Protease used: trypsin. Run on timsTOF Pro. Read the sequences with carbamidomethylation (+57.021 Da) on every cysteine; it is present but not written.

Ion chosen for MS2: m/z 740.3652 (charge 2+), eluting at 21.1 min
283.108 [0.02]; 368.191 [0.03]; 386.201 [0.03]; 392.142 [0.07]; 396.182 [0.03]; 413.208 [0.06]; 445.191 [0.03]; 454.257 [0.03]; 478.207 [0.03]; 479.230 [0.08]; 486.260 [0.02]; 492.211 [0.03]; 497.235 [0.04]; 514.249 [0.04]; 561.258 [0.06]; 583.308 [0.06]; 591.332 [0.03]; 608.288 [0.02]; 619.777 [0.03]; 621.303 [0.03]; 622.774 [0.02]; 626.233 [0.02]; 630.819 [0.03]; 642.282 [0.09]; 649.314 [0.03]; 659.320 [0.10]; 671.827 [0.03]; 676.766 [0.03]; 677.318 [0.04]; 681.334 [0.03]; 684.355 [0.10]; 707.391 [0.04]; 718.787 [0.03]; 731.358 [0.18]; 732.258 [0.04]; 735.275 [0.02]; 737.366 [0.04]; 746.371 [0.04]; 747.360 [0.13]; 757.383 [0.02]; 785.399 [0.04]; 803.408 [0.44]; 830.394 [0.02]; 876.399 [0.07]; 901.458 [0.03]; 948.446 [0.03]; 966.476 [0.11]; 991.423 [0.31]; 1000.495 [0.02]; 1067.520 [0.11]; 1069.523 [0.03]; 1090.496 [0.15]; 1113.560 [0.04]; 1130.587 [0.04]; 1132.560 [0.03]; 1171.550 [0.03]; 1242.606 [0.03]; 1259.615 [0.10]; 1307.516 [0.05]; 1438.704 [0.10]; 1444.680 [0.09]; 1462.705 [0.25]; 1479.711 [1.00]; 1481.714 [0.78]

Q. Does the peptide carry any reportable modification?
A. No modification to report.

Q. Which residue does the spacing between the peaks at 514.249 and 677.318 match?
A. It works out to 163.069, which fits tyrosine (Y) (residue mass 163.063).

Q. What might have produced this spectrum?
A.
#1 QGNLTYPDKIETT - 0.99

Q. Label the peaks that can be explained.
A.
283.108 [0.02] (b3-17); 368.191 [0.03] (?); 386.201 [0.03] (internal GNLT); 392.142 [0.07] (?); 396.182 [0.03] (b4-17); 413.208 [0.06] (b4); 445.191 [0.03] (?); 454.257 [0.03] (?); 478.207 [0.03] (?); 479.230 [0.08] (?); 486.260 [0.02] (a5); 492.211 [0.03] (?); 497.235 [0.04] (b5-17); 514.249 [0.04] (b5); 561.258 [0.06] (?); 583.308 [0.06] (internal PDKIE); 591.332 [0.03] (y5); 608.288 [0.02] (?); 619.777 [0.03] (?); 621.303 [0.03] (b11-18^2); 622.774 [0.02] (?); 626.233 [0.02] (?); 630.819 [0.03] (?); 642.282 [0.09] (?); 649.314 [0.03] (?); 659.320 [0.10] (b6-18); 671.827 [0.03] (b12-18^2); 676.766 [0.03] (?); 677.318 [0.04] (b6); 681.334 [0.03] (?); 684.355 [0.10] (internal PDKIET); 707.391 [0.04] (?); 718.787 [0.03] (?); 731.358 [0.18] (p-18^2); 732.258 [0.04] (?); 735.275 [0.02] (?); 737.366 [0.04] (?); 746.371 [0.04] (?); 747.360 [0.13] (?); 757.383 [0.02] (?); 785.399 [0.04] (y7-18); 803.408 [0.44] (y7); 830.394 [0.02] (?); 876.399 [0.07] (?); 901.458 [0.03] (?); 948.446 [0.03] (y8-18); 966.476 [0.11] (y8); 991.423 [0.31] (?); 1000.495 [0.02] (?); 1067.520 [0.11] (y9); 1069.523 [0.03] (?); 1090.496 [0.15] (?); 1113.560 [0.04] (b10-17); 1130.587 [0.04] (b10); 1132.560 [0.03] (?); 1171.550 [0.03] (?); 1242.606 [0.03] (b11-17); 1259.615 [0.10] (b11); 1307.516 [0.05] (?); 1438.704 [0.10] (?); 1444.680 [0.09] (?); 1462.705 [0.25] (?); 1479.711 [1.00] (?); 1481.714 [0.78] (?)

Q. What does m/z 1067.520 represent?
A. m/z 1067.520 represents y9, namely the last 9 residues (TYPDKIETT), charge 1+.